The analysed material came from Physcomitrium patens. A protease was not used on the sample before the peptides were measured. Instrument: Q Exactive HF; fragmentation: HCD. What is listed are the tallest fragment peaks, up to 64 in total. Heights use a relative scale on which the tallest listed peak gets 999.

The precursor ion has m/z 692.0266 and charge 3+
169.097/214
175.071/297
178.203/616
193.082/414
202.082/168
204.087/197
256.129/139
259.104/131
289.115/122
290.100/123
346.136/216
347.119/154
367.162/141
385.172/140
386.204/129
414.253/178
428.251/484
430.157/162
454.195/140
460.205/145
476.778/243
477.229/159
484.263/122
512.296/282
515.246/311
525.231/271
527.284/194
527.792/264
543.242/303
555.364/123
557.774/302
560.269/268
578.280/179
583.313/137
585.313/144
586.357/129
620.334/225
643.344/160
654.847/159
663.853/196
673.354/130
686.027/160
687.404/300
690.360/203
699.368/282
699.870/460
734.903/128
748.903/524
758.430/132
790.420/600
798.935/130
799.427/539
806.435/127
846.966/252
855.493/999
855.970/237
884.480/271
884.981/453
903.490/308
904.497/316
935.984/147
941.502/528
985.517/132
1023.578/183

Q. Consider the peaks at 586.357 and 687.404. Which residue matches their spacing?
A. The residue mass of threonine (T) is 101.048, which matches the gap of 101.047.

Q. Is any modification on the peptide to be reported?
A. Modifications to report: none.

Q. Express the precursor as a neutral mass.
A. The calculation (m/z − 1.00728) × 3 returns 2073.058 Da.

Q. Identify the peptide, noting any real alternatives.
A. KSKIETPAPASESAVTLGNSS
Assignment confidence: confident
Next best: n/a

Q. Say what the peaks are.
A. y2 193.08; y5 477.23; y6 578.28; b5 586.36; b6 687.40; b8 855.49; b8++ 428.25; b9++ 476.78; b10 1023.58; b10++ 512.30; b12++ 620.33; b13++ 663.85; b14++ 699.37; b15++ 748.90; b16++ 799.43; b17++ 855.97; b18++ 884.48; b19++ 941.50; y2-H2O 175.07; y3-H2O 289.12; y3-NH3 290.10; y4-H2O 346.14; y4-NH3 347.12; y5-NH3 460.21; y6-H2O 560.27; b13-H2O++ 654.85; b14-H2O++ 690.36; b16-H2O++ 790.42; b17-H2O++ 846.97; precursor-H2O+++ 686.03; PA internal 169.10; NS internal 202.08; PAS internal 256.13; GNS internal 259.10; PASE internal 385.17; TLGN internal 386.20; PASESA internal 543.24; b14++ iso1 699.87; b18++ iso1 884.98

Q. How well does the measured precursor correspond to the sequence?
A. From the calculated m/z, 692.0269, an error of -0.5 ppm follows.